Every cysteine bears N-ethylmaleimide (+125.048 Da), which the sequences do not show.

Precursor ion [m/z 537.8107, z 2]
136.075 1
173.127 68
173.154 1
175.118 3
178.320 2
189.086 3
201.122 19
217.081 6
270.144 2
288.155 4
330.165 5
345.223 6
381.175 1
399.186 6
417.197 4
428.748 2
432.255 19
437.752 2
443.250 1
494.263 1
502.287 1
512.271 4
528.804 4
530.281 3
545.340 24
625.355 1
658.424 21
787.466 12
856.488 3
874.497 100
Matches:
1. SISELLSGIR (confidence 99%)
Mods: none
Calculated monoisotopic mass: 1073.6081 Da
Precursor mass error: -1.1 ppm
Matched intensity: 98%
Bond coverage: 7 of 9
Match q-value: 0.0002
Precursor neutral mass: 1073.607 Da
Marked peaks:
y1	175.118
y3	345.223
y4	432.255
y5	545.340
y6	658.424
y7	787.466
y8	874.497
y8 2+	437.752
b2	201.122
b3	288.155
b4	417.197
b5	530.281
y8-H2O	856.488
y8-H2O 2+	428.748
b3-H2O	270.144
b4-H2O	399.186
b5-H2O	512.271
b6-H2O	625.355
a2	173.127
a5	502.287
p-H2O 2+	528.804
int. SE-CO	189.086
int. SE	217.081
int. ISE	330.165
int. ISEL	443.250

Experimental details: Species listed for the study: Yarrowia lipolytica and Rhodotorula toruloides. The study tests whether lipid accumulation in nitrogen- or phosphorus-limited oleaginous yeasts comes from higher lipid biosynthetic flux or from less dilution by growth, using 13C-glucose tracing and quantitative proteomics in Rhodotorula toruloides and Yarrowia lipolytica. These runs are label-free, absolute-quantification proteomics of R. toruloides lysate spiked with the UPS2 standard and fractionated by reverse-phase HPLC. Recorded for this sample: strain: IFO0880; material: cells; method: label-free data-dependent acquisition, Orbitrap Fusion Lumos. Proteins were cut into peptides with trypsin. These are HCD spectra.